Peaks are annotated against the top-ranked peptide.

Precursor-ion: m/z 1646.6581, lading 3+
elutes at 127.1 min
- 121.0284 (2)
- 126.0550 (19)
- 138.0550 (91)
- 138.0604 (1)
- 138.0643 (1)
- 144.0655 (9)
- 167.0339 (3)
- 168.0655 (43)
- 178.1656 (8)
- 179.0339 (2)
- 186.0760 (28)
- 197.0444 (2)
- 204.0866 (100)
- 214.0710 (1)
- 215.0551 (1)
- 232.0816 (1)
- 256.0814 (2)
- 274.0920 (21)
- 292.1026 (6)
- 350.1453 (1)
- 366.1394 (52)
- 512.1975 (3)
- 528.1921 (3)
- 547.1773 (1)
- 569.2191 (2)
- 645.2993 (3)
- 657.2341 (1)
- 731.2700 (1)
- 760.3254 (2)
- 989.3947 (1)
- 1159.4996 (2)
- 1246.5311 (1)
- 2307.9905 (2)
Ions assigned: none
Best match: no confident match

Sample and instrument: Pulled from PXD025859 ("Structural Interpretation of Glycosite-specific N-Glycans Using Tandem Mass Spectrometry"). Experimental condition: organism: Mus musculus; material: brain; treatment: untreated; extract: C18 desalting, MAX then HILIC glycopeptide enrichment. Digest: trypsin. Spectra from Orbitrap Fusion Lumos, fragmentation method HCD.